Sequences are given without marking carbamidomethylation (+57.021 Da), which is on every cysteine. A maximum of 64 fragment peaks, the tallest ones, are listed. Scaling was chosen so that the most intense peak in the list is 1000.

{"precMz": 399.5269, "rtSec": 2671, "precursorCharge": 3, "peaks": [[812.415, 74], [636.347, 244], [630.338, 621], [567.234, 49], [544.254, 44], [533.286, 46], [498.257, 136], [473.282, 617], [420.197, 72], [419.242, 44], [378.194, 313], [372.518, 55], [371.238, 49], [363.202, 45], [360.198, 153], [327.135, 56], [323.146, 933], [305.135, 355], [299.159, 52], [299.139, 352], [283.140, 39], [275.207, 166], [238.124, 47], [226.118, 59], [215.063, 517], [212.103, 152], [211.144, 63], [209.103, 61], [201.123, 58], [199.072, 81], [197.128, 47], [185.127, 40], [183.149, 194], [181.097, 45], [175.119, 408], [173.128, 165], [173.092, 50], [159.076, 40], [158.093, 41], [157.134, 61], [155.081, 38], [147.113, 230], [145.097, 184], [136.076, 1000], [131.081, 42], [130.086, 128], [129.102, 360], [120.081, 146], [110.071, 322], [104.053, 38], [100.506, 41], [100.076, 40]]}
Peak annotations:
175.119: y1 +R
419.242: y3 +LM
533.286: y4 +N
630.338: y5 +P
209.103: b2 +HA
323.146: b3 +N
420.197: b4 +P
567.234: b5 +M(ox)
158.093: y1-17
305.135: b3-18
378.194: precursor-64^3
283.140: int ANP
104.053: M immonium
110.071: H immonium
Leading candidate: HANPM(ox)PNLMR 99%
Calculated monoisotopic mass: 1195.5590 Da

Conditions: The sample: organism: microbial mat metagenome (Epsilon- and Gammaproteobacteria); material: filamentous microbial biofilm; setting: shallow-water marine gas vent, about 3 m depth; extract: total protein, Laemmli buffer and urea, in-gel trypsin digest; method: label-free nanoLC-MS/MS, C18, Q Exactive HF, data-dependent acquisition. Enzyme: trypsin.